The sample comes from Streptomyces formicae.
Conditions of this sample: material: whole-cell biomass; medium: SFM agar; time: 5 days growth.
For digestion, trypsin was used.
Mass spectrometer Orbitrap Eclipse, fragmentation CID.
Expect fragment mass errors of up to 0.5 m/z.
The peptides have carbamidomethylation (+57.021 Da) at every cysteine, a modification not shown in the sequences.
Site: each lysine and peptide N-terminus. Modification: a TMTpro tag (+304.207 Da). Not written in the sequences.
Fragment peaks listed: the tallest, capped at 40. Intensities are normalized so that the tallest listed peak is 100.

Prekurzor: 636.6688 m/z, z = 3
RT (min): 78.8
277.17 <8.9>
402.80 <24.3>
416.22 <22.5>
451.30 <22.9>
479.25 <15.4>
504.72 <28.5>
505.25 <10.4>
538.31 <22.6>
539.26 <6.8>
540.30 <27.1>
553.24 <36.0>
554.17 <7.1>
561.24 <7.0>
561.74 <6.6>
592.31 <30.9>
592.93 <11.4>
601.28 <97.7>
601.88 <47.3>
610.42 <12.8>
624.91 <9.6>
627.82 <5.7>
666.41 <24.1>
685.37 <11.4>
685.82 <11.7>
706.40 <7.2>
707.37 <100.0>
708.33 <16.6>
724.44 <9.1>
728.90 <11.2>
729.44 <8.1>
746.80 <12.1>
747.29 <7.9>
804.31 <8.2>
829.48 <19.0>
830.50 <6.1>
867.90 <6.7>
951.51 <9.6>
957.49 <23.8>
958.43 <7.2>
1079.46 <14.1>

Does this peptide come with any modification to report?
Negative.

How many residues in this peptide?
Residue count: 15.

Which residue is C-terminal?
R = arginine.

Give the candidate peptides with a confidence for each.
TGEDPFGAYLHGALR [very strong]

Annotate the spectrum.
277.17 y5++ or y7+++; 402.80 b5++; 416.22 y4+; 479.25 y9++; 504.72 b7++; 540.30 b8++; 553.24 y5+; 554.17 y5+ iso1; 592.31 b3+; 601.28 y11++; 666.41 y6+; 707.37 b4+; 708.33 b4+ iso1; 746.80 b11++; 804.31 b5+; 829.48 y7+; 830.50 y7+ iso1; 867.90 b14++; 951.51 b6+; 957.49 y9+; 958.43 y9+ iso1; 1079.46 b8+

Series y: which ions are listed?
y4, y5, y6, y7, y9 and y11.

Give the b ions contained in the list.
b3, b4, b5, b6, b7, b8, b11 and b14.

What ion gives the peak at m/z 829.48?
Assignment for m/z 829.48: y7+, i.e. the last 7 residues (YLHGALR), charge 1+.

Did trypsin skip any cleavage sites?
Zero missed sites.